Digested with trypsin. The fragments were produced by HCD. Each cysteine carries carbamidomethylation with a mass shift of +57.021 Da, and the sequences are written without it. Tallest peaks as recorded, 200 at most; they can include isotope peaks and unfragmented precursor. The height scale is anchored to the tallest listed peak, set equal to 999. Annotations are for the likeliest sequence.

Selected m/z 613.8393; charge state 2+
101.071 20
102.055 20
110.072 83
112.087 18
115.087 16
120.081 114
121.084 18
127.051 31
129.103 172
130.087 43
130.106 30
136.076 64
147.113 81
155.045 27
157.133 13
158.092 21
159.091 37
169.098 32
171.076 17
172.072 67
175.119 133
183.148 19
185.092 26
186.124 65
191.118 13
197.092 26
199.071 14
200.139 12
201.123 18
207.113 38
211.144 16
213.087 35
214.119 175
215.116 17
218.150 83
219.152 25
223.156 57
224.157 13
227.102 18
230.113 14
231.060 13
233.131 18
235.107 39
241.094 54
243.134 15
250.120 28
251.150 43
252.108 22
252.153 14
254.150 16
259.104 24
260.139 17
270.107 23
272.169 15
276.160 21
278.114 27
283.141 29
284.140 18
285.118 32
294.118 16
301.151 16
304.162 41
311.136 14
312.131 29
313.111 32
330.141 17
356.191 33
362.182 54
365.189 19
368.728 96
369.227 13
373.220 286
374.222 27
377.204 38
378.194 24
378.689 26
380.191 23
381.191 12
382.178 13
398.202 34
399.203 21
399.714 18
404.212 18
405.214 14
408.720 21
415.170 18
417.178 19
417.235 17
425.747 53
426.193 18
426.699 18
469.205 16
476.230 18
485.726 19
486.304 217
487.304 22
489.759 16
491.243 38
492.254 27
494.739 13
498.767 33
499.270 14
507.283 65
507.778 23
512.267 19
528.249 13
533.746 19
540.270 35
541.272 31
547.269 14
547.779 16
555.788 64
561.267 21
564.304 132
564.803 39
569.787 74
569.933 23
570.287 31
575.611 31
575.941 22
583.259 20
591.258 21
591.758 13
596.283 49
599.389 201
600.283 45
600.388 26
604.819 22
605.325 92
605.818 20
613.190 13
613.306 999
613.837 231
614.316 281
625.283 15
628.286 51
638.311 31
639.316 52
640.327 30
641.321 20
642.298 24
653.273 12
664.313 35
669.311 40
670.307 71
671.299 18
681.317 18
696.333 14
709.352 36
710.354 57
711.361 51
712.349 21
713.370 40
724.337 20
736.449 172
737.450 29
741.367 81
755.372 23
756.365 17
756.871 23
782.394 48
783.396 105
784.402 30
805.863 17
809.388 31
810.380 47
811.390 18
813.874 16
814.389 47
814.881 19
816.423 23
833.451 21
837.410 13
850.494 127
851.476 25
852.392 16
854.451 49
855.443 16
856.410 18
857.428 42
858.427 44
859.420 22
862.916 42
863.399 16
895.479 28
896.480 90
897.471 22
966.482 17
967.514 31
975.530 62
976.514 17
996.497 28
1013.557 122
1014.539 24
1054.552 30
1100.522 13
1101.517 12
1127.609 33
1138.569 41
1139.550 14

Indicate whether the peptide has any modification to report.
No modification to report.

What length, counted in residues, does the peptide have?
The peptide is 10 residues long.

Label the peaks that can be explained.
175.119 [y1], 373.220 [y3], 486.304 [y4], 599.389 [y5], 736.449 [y6], 368.728 [y6 2+], 850.494 [y7], 425.747 [y7 2+], 1013.557 [y8], 507.283 [y8 2+], 1127.609 [y9], 564.304 [y9 2+], 214.119 [b2], 628.286 [b5], 741.367 [b6], 854.451 [b7], 158.092 [y1-NH3], 356.191 [y3-NH3], 417.235 [y7-NH3 2+], 498.767 [y8-NH3 2+], 555.788 [y9-NH3 2+], 197.092 [b2-NH3], 724.337 [b6-NH3], 362.182 [b6-H2O 2+], 186.124 [a2], 713.370 [a6], 605.325 [precursor-NH3 2+], 613.837 [precursor 2+], 183.148 [internal LP-CO], 211.144 [internal LP], 223.156 [internal HL-CO], 250.120 [internal NY-CO], 251.150 [internal HL], 252.108 [internal NH], 278.114 [internal NY], 415.170 [internal YNH], 110.072 [H immonium], 112.087 [R-NH3 immonium], 136.076 [Y immonium], 224.157 [internal HL-CO isotope], 252.153 [internal HL isotope], 369.227 [y6 2+ isotope], 374.222 [y3 isotope], 487.304 [y4 isotope], 499.270 [y8-NH3 2+ isotope], 564.803 [y9 2+ isotope], 600.388 [y5 isotope], 737.450 [y6 isotope]

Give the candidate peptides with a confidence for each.
VNYNHLLPTR
Conf.: near certain

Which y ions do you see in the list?
y1, y3, y4, y5, y6, y7, y8 and y9.